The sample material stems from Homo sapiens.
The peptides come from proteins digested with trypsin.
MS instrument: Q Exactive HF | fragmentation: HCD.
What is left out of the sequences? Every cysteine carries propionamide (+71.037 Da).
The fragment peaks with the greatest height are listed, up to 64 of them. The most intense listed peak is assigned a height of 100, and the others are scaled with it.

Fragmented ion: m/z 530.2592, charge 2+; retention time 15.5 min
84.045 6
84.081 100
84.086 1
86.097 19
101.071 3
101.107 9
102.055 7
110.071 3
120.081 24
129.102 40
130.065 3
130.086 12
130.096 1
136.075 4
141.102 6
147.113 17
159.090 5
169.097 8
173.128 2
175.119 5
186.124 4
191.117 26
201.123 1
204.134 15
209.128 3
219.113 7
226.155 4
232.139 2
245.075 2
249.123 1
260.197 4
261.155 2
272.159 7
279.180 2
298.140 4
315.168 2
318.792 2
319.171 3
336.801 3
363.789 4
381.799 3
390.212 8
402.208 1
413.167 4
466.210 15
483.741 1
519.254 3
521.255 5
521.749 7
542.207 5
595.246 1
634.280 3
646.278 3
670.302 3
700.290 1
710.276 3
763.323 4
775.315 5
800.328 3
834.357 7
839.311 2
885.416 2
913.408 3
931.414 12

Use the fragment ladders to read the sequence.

Neutral mass 1058.504 Da (precursor m/z 530.2592, 2+).

y series (read from the C-terminus; start 19.018, water plus a proton):
y1 147.113: +128.095 = K
y2 204.134: +57.021 = G
y3 390.212: +186.078 = W
y4 519.254: +129.042 = E
y5 634.280: +115.026 = D
y6 763.323: +129.043 = E
y7 834.357: +71.034 = A
y8 931.414: +97.057 = P
Mass difference, last y ion to MH+: 128.10 = K

b series (read from the N-terminus; start 1.007, a proton):
b2 226.155: +225.148 = maybe K + P; order not shown
b 670.302: +444.147 = a gap, not read here
b 913.408: +243.106 = maybe D + K, or G + W; order not shown
The gap from the last b ion to the whole peptide (MH+, less water) is 128.09, which corresponds to K

The peptide that matches is KPAEDEWGK, with a calculated mass of 1058.503 Da.

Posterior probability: 0.99
Peak labels: 84.045 imm E-H2O | 84.081 imm K-NH3 | 101.107 a1 | 102.055 imm E | 129.102 y1-H2O | 130.086 y1-NH3 | 147.113 y1 | 159.090 imm W | 186.124 y2-H2O | 204.134 y2 | 209.128 b2-NH3 | 226.155 b2 | 279.180 b3-H2O | 298.140 PAE internal | 390.212 y3 | 413.167 PAED internal | 466.210 y8^2+ | 519.254 y4 | 521.255 precursor-H2O^2+ | 521.749 precursor-NH3^2+ | 542.207 PAEDE internal | 634.280 y5 | 670.302 b6 | 763.323 y6 | 834.357 y7 | 913.408 b8 | 931.414 y8
Probably co-isolated: AFEDEM(+15.99)SGR (2+, m/z 529.22): 175.119 y1 | 219.113 b2 | 232.139 y2 | 319.171 y3 | 595.246 y5 | 710.276 y6 | 839.311 y7